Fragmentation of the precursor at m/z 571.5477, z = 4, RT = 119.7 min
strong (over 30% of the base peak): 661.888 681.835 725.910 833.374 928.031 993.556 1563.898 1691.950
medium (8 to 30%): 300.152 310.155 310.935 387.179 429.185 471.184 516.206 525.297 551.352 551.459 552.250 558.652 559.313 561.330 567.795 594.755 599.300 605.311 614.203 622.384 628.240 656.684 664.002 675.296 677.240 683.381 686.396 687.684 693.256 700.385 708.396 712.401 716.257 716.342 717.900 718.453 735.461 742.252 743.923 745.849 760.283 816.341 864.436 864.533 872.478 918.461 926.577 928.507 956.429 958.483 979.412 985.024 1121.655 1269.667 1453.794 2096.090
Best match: ADLEM[Dioxidation]QIESLKEELAYLKK
Posterior probability: 85%
Alternatives: something unlisted (15%)
Chemical formula: C100H167N23O35S | Theoretical neutral mass: 2282.1716 Da | Explained intensity: 36% | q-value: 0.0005 | From protein: Keratin, type I cytoskeletal 14 (KRT14, P02533) | Position in protein: 233-251 | Measured neutral mass: 2282.162 Da | Order taken from the database: A1-L3, E4-M5, E8-L10, E12-L14, Y16-K19
Ion assignments: b3 = 300.15, y4 = 551.35, y9^2 = 561.33, y5 = 622.38, y6-NH3 = 718.45, y12^2 = 725.91, b7-NH3 = 816.34, b7 = 833.37, y8 = 993.56, y9 = 1121.66, y13 = 1563.90, y14 = 1691.95

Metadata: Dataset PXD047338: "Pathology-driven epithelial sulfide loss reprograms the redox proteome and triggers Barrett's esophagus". organism=Homo sapiens. The sample: material: esophageal biopsy. Digestion: trypsin. The instrument used was timsTOF Pro 2.